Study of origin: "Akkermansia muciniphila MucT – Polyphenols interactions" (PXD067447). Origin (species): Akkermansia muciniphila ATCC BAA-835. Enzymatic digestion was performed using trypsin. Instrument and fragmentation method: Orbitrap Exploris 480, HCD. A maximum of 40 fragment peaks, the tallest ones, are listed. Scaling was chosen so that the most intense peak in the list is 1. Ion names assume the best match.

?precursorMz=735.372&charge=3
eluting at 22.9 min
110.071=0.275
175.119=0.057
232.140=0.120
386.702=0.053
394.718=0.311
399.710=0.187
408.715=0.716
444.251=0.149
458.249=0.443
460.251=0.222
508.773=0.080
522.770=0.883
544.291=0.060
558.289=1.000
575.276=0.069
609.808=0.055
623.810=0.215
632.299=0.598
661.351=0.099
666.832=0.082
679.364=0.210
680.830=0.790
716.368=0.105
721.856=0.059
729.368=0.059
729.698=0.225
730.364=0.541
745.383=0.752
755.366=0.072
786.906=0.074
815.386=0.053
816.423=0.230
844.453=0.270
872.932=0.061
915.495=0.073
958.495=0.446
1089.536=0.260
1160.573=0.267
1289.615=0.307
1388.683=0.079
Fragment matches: y_1 +R = 175.119, y_2 +G = 232.140, y_4 +VE = 460.251, y_5 +D = 575.276, y_6 +G = 632.299, y_7 +I = 745.383, y_8 +V = 844.453, y_9 +N = 958.495, y_10 +M = 1089.536, y_11 +A = 1160.573, y_12 +E = 1289.615, y_13 +V = 1388.683, b_6 = 679.364, b_7 +H = 816.423, b_7 2+ = 408.715, b_8 +V = 915.495, b_8 2+ = 458.249, b_9 2+ +E = 522.770, b_10 2+ +A = 558.289, b_11 2+ +M = 623.810, b_12 2+ +N = 680.830, b_13 2+ +V = 730.364, b_14 2+ +I = 786.906, b_16 2+ +GD = 872.932, b_6-H2O = 661.351, b_7-H2O 2+ = 399.710, b_13-NH3 2+ = 721.856, prec-H2O 3+ = 729.368, prec-NH3 3+ = 729.698, H immonium = 110.071
Suggested sequence: HRVNATHVEAMNVIGDVEGR [0.99]
Modified residues: none; Molecular formula: C91H150N32O30S; Intensity explained: 90%; Protein match: Ribose-phosphate pyrophosphokinase (prs, B2UL20); Location: 193-212; Organism: Akkermansia muciniphila; Measured neutral mass: 2203.094 Da